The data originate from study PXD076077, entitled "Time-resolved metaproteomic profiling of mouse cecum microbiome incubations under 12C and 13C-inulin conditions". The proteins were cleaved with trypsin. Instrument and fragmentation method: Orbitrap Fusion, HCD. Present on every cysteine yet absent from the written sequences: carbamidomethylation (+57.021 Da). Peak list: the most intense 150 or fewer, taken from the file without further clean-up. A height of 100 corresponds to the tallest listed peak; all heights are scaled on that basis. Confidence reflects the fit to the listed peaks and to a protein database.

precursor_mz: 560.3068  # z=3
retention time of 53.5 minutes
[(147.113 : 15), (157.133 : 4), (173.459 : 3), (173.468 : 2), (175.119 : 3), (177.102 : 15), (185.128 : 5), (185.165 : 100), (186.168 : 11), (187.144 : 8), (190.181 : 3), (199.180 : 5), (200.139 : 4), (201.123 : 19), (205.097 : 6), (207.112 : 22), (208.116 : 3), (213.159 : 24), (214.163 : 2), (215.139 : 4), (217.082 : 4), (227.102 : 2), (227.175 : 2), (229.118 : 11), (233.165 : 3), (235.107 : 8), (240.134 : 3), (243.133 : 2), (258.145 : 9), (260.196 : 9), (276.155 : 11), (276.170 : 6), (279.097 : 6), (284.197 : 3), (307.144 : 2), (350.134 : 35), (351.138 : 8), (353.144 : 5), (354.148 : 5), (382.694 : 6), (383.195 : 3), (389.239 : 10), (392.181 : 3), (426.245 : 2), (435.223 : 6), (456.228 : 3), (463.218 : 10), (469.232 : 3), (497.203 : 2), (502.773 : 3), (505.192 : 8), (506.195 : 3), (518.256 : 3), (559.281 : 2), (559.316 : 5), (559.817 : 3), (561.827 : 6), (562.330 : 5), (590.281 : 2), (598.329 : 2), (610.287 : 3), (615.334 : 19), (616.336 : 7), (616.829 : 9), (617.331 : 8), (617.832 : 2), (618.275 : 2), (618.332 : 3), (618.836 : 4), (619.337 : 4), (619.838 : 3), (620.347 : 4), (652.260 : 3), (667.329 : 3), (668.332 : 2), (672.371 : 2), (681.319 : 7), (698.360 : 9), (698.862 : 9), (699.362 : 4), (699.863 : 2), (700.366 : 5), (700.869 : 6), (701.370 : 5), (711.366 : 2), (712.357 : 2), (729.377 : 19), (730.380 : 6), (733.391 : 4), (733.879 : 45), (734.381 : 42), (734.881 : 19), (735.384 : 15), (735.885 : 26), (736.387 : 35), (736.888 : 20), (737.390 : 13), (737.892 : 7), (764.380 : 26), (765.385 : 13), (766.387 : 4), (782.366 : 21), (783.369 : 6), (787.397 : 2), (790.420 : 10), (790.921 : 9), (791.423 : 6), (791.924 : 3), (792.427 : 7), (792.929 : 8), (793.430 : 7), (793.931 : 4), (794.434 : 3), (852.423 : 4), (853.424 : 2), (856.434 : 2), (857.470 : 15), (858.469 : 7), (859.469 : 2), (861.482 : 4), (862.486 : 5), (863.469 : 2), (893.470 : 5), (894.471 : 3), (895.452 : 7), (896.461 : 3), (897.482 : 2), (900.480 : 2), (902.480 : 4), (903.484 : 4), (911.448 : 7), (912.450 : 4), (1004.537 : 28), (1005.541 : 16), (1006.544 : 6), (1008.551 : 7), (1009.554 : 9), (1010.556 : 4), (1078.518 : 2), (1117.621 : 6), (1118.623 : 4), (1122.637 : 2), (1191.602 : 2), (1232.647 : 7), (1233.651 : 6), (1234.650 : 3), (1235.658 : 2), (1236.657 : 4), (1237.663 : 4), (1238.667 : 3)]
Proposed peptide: VIAYDIFKNPELEK, almost certain
PTMs: none; Chemical formula: C79H123N17O23; Monoisotopic mass: 1677.8978 Da; Intensity explained: 58%; Backbone bonds with an ion: 12 of 13; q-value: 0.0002; Stretches of unproven order: P10-E11
Peaks accounted for:
147.11,y(1) +K
276.16,y(2) +E
389.24,y(3) +L
615.33,y(5) +PE
729.38,y(6) +N
857.47,y(7) +K
1004.54,y(8) +F
502.77,y(8)²⁺
1117.62,y(9) +I
1232.65,y(10) +D
616.83,y(10)²⁺
698.36,y(11)²⁺ +Y
733.88,y(12)²⁺ +A
790.42,y(13)²⁺ +I
213.16,b(2) +VI
284.20,b(3) +A
258.15,y(2)-H2O
711.37,y(6)-H2O
712.36,y(6)-NH3
185.17,a(2)
157.13,int(IA-CO)
185.13,int(IA)
201.12,int(DI-CO)
207.11,int(AY-CO)
215.14,int(EL-CO)
227.10,int(PE)
229.12,int(DI)
235.11,int(AY)
243.13,int(EL)
276.17,int(FK)
279.10,int(YD)
350.13,int(AYD)
392.18,int(YDI)
463.22,int(IAYD)
469.23,int(PELE)
186.17,a(2) isotope
208.12,int(AY-CO) isotope
214.16,b(2) isotope
351.14,int(AYD) isotope
616.34,y(5) isotope
617.33,y(10)²⁺ isotope
617.83,y(10)²⁺ 2nd isotope
618.33,y(10)²⁺ 3rd isotope
698.86,y(11)²⁺ isotope
699.36,y(11)²⁺ 2nd isotope
699.86,y(11)²⁺ 3rd isotope
730.38,y(6) isotope
734.38,y(12)²⁺ isotope
734.88,y(12)²⁺ 2nd isotope
735.38,y(12)²⁺ 3rd isotope
790.92,y(13)²⁺ isotope
791.42,y(13)²⁺ 2nd isotope
791.92,y(13)²⁺ 3rd isotope
858.47,y(7) isotope
859.47,y(7) 2nd isotope
1005.54,y(8) isotope
1006.54,y(8) 2nd isotope
1118.62,y(9) isotope
1233.65,y(10) isotope
1234.65,y(10) 2nd isotope
1235.66,y(10) 3rd isotope